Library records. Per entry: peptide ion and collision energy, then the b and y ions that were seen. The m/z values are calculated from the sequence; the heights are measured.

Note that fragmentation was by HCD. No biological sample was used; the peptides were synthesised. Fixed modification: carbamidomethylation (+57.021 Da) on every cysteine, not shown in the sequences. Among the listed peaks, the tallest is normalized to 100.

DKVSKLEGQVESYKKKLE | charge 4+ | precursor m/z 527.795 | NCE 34
mz=148.060 | int=100 | ion=y1
mz=244.129 | int=36 | ion=b2
mz=261.145 | int=6 | ion=y2
mz=323.218 | int=3 | ion=y5²⁺
mz=343.198 | int=8 | ion=b3
mz=389.239 | int=5 | ion=y3
mz=404.750 | int=4 | ion=y6²⁺
mz=448.266 | int=36 | ion=y7²⁺
mz=493.269 | int=4 | ion=b9²⁺
mz=512.787 | int=4 | ion=y8²⁺
mz=517.334 | int=9 | ion=y4
mz=542.803 | int=7 | ion=b10²⁺
mz=558.325 | int=4 | ion=b5
mz=560.317 | int=9 | ion=y14³⁺
mz=562.322 | int=6 | ion=y9²⁺
mz=589.328 | int=24 | ion=y15³⁺
mz=616.679 | int=9 | ion=b16³⁺
mz=622.351 | int=36 | ion=y16³⁺
mz=626.351 | int=5 | ion=y10²⁺
mz=645.429 | int=5 | ion=y5
mz=654.374 | int=5 | ion=b17³⁺
mz=654.862 | int=28 | ion=y11²⁺
mz=671.409 | int=7 | ion=b6
mz=719.383 | int=23 | ion=y12²⁺
mz=775.925 | int=16 | ion=y13²⁺
mz=839.972 | int=4 | ion=y14²⁺
mz=883.488 | int=5 | ion=y15²⁺
mz=895.525 | int=4 | ion=y7
mz=1024.567 | int=4 | ion=y8

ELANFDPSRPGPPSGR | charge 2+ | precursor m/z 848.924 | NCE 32
mz=175.119 | int=5 | ion=y1
mz=232.140 | int=1 | ion=y2
mz=243.134 | int=2 | ion=b2
mz=314.171 | int=1 | ion=b3
mz=504.273 | int=100 | ion=y10²⁺
mz=513.278 | int=2 | ion=y5
mz=561.786 | int=1 | ion=y11²⁺
mz=575.282 | int=1 | ion=b5
mz=667.352 | int=10 | ion=y7
mz=690.309 | int=2 | ion=b6
mz=692.342 | int=1 | ion=y13²⁺
mz=727.860 | int=1 | ion=y14²⁺
mz=784.402 | int=6 | ion=y15²⁺
mz=1007.538 | int=4 | ion=y10
mz=1030.495 | int=2 | ion=b9

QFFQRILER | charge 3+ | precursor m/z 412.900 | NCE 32
mz=175.119 | int=41 | ion=y1
mz=276.134 | int=3 | ion=b2
mz=304.162 | int=11 | ion=y2
mz=343.719 | int=17 | ion=y5²⁺
mz=407.748 | int=52 | ion=y6²⁺
mz=417.246 | int=25 | ion=y3
mz=481.283 | int=100 | ion=y7²⁺
mz=530.330 | int=17 | ion=y4
mz=531.790 | int=3 | ion=b8²⁺
mz=554.817 | int=23 | ion=y8²⁺